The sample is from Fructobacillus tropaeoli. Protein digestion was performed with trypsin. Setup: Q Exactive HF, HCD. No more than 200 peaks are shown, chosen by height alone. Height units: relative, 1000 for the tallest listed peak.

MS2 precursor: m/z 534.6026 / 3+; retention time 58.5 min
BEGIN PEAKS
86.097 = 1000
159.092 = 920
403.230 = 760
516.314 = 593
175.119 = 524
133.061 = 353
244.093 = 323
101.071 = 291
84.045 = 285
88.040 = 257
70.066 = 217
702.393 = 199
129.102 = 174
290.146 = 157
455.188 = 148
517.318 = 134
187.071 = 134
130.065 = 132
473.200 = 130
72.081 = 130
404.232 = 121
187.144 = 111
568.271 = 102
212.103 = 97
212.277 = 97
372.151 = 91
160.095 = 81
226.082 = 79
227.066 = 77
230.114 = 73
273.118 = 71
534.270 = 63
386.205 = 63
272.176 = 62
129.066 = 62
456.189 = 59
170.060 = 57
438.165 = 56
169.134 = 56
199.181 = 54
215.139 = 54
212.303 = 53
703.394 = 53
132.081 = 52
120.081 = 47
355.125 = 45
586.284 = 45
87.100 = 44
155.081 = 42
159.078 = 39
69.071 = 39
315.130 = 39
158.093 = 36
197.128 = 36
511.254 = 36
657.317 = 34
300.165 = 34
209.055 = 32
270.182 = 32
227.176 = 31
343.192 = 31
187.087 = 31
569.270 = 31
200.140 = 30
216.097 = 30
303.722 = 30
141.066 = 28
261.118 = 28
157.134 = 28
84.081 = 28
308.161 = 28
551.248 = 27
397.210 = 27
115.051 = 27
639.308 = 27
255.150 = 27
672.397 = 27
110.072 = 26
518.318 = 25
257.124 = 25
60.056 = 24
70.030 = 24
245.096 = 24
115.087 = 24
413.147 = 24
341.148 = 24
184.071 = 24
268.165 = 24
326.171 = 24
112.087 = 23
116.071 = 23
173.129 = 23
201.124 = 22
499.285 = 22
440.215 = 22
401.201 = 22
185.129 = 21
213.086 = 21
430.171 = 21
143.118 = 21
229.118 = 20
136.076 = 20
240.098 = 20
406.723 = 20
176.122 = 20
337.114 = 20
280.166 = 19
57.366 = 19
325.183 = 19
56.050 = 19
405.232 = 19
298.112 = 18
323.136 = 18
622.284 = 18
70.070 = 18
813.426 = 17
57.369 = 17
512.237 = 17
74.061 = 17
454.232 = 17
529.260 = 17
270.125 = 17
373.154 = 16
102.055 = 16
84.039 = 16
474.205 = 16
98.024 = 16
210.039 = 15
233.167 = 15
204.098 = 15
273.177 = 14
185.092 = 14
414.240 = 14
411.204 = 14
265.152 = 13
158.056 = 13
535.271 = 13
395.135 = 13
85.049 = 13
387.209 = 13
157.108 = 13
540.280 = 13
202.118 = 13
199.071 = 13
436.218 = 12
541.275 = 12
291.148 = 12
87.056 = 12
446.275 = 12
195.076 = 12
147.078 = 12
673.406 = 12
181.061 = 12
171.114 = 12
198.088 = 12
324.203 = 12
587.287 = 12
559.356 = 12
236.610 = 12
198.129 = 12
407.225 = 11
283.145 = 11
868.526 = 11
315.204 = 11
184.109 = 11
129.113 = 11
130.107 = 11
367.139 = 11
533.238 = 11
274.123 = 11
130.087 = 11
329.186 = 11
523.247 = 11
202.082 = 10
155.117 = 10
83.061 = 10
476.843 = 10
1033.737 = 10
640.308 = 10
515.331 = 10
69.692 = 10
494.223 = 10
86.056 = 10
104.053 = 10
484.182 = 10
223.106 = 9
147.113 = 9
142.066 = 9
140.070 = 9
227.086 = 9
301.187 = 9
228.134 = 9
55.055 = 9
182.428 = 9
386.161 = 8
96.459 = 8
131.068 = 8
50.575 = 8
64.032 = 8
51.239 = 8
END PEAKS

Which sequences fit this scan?
1. DQQTLADQWILDR [firm, 99%]

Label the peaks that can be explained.
74.061 is immonium T, 84.045 is immonium Q-NH3, 85.049 is immonium Q-NH3 isotope, 86.097 is immonium L/I, 87.100 is immonium L/I isotope, 88.040 is a1, 101.071 is immonium Q, 112.087 is immonium R-NH3, 129.113 is immonium R, 157.108 is y1-H2O, 157.134 is LA-CO internal, 158.093 is y1-NH3, 159.078 is AD-CO internal, 159.092 is immonium W, 160.095 is immonium W isotope, 175.119 is y1, 176.122 is y1 isotope, 185.129 is LA internal, 187.071 is AD internal, 187.144 is TL-CO internal, 197.128 is TL-H2O internal, 199.181 is IL-CO internal, 201.124 is LD-CO internal, 202.118 is y3²⁺, 212.103 is QT-H2O internal, 215.139 is TL internal, 216.097 is a2, 226.082 is b2-H2O, 227.066 is b2-NH3, 227.086 is b2-H2O isotope, 227.176 is IL internal, 229.118 is LD internal, 230.114 is QT internal, 244.093 is b2, 245.096 is b2 isotope, 257.124 is QQ internal, 273.118 is y2-NH3, 274.123 is y2-NH3 isotope, 290.146 is y2, 291.148 is y2 isotope, 315.130 is ADQ internal, 355.125 is b3-NH3, 372.151 is b3, 373.154 is b3 isotope, 386.205 is y3-NH3, 387.209 is y3-NH3 isotope, 401.201 is TLAD internal, 403.230 is y3, 404.232 is y3 isotope, 405.232 is y3 2nd isotope, 406.723 is y6-H2O²⁺, 407.225 is y6-H2O²⁺ isotope, 430.171 is DQW internal, 455.188 is b4-H2O, 456.189 is b4-H2O isotope, 473.200 is b4, 474.205 is b4 isotope, 499.285 is y4-NH3, 516.314 is y4, 517.318 is y4 isotope, 518.318 is y4 2nd isotope, 568.271 is b5-H2O, 569.270 is b5-H2O isotope, 586.284 is b5, 587.287 is b5 isotope, 639.308 is b6-H2O, 640.308 is b6-H2O isotope, 657.317 is b6, 702.393 is y5, 703.394 is y5 isotope, 813.426 is y6-NH3

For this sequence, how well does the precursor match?
The deviation from the calculated m/z of 534.6021 is +0.9 ppm.

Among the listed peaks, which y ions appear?
y1, y2, y3, y4 and y5.

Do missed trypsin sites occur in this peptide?
Zero missed sites.

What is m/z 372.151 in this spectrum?
That peak, m/z 372.151, is b3: the first 3 residues (DQQ), charge 1+.